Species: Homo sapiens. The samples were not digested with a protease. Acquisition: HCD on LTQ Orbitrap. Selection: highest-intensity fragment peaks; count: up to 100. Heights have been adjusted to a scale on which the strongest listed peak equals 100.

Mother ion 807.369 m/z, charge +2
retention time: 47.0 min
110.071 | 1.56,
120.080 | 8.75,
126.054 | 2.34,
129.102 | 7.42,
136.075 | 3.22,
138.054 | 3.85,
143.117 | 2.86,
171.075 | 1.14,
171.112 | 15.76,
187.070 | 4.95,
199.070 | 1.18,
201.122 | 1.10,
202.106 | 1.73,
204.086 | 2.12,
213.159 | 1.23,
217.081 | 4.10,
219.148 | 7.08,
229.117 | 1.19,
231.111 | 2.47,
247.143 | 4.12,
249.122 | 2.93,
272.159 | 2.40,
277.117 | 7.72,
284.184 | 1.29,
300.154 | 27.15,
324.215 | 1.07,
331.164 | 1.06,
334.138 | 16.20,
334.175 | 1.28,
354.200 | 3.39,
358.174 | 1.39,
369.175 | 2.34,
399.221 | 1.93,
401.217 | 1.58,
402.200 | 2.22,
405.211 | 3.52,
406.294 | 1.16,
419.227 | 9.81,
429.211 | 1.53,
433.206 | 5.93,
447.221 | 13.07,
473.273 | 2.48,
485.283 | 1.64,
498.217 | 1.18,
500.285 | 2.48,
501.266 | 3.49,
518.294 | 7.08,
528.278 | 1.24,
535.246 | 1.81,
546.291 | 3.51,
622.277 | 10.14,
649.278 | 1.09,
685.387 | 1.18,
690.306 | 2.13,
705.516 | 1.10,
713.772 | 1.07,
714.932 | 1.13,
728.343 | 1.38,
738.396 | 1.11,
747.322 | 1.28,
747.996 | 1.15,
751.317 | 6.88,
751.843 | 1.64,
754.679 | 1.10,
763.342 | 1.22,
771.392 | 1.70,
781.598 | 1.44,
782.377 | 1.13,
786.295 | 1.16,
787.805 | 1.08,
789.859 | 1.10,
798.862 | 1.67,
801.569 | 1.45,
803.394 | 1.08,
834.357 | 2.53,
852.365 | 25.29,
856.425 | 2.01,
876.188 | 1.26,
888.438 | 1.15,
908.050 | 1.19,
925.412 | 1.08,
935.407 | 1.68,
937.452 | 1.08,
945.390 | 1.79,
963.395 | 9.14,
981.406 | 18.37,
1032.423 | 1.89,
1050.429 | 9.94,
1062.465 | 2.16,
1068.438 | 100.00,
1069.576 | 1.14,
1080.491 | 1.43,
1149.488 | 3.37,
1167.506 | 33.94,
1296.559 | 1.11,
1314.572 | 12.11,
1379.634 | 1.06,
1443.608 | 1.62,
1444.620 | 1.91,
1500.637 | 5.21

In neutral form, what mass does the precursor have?
1612.723 Da; that is (m/z − 1.00728) times 2.

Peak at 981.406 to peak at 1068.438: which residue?
The gap is 87.032, which matches serine (S), residue mass 87.032.

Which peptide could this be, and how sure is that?
LGEFVSETESRGSES
Conf.: 99%

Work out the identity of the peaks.
  120.080 imm F
  143.117 a2
  171.112 b2
  187.070 int(GE)
  217.081 y2-H2O
  219.148 int(FV-CO)
  247.143 int(FV)
  249.122 int(EF-CO)
  272.159 a3
  277.117 int(EF)
  300.154 b3
  334.138 int(GEF)
  334.175 int(FVS)
  419.227 a4
  429.211 b4-H2O
  433.206 int(GEFV)
  447.221 b4
  518.294 a5
  528.278 b5-H2O
  535.246 y5
  546.291 b5
  622.277 y6
  649.278 y12-NH3^2+
  751.317 y7
  834.357 y8-H2O
  852.365 y8
  963.395 y9-H2O
  981.406 y9
  1050.429 y10-H2O
  1068.438 y10
  1149.488 y11-H2O
  1167.506 y11
  1296.559 y12-H2O
  1314.572 y12
  1379.634 b13
  1443.608 y13
  1444.620 y13 M+1
  1500.637 y14

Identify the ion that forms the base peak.
The signal at m/z 1068.438 is annotated y10: the last 10 residues (SETESRGSES), charge 1+.